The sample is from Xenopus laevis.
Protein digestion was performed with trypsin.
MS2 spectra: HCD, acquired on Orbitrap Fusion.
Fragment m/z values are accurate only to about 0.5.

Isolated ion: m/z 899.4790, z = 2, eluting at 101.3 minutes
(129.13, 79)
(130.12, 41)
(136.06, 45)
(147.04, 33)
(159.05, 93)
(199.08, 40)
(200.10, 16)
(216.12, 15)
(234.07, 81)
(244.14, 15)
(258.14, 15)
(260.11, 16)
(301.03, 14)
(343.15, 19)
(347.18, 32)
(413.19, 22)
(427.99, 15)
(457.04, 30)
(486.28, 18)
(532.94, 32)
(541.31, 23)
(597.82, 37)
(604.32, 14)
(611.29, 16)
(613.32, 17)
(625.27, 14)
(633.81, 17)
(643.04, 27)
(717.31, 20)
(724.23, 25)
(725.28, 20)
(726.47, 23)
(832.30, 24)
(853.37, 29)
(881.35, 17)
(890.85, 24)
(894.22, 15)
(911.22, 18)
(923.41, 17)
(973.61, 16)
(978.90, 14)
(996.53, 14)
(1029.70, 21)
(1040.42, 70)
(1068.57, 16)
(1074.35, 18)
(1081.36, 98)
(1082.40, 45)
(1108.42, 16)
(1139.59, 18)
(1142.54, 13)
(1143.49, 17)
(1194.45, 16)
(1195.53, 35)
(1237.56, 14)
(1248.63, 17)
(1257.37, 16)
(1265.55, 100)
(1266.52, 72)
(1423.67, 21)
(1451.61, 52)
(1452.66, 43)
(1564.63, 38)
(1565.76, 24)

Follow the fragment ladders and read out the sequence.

Converting the precursor at m/z 899.4790 (2+) to neutral mass gives 1796.943 Da.

From a start of water plus a proton (19.018), the y ions read from the C-terminal end:
y1 147.04: +128.02 = K/Q
y2 234.07: +87.03 = S
y3 347.18: +113.11 = L/I
y4 532.94: +185.76 = W
y5 604.32: +71.38 = A
y6 717.31: +112.99 = L/I
y7 832.30: +114.99 = D
y9 1074.35: +242.05 = tentatively E + L/I, or K/Q + N, order unknown
Taking the last y ion from MH+ leaves 723.60 = a stretch of undetermined residues

Beginning at a proton (1.007), read the b ions from the N-terminus:
b(n) 343.15: +342.14 = tentatively R + W, order unknown
b(n) 457.04: +113.89 = N
b(n) 611.29: +154.25 = tentatively G + P, order unknown
b(n) 724.23: +112.94 = L/I
b(n) 853.37: +129.14 = E
b(n) 1081.36: +227.99 = tentatively D + L/I, or E + V, or M + P, or N + N, order unknown
b(n) 1194.45: +113.09 = L/I
b(n) 1265.55: +71.10 = A
b(n) 1451.61: +186.06 = W
b(n) 1564.63: +113.02 = L/I
Subtract the last b ion from the whole peptide (MH+, less water): 215.31 = tentatively K/Q + S, or N + T, order unknown

Joining the ladders at b 853.37 and y 832.30: 113.29 = L/I

Together the steps give [342.14]N[154.25]LELDLAWLS(K/Q), with each open stretch written as its mass. Mass does not tell L from I, so L stands for either.

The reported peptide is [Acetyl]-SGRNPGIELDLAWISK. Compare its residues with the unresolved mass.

[Acetyl]-SGR weighs 342.165, for the gap of 342.14.
PG weighs 154.074, for the gap of 154.25.
Total: 1796.942 Da calculated, 1796.943 Da from the precursor.

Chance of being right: 0.99
What each peak is: 129.13: y1-H2O, 147.04: y1, 216.12: y2-H2O, 234.07: y2, 343.15: b3, 347.18: y3, 457.04: b4, 532.94: y4, 541.31: b10(2+), 597.82: b11(2+), 604.32: y5, 611.29: b6, 717.31: y6, 724.23: b7, 726.47: b13(2+), 832.30: y7, 853.37: b8, 1074.35: y9, 1081.36: b10, 1082.40: b10+i, 1194.45: b11, 1237.56: a12, 1248.63: b12-NH3, 1265.55: b12, 1266.52: b12+i, 1423.67: a13, 1451.61: b13, 1452.66: b13+i, 1564.63: b14, 1565.76: b14+i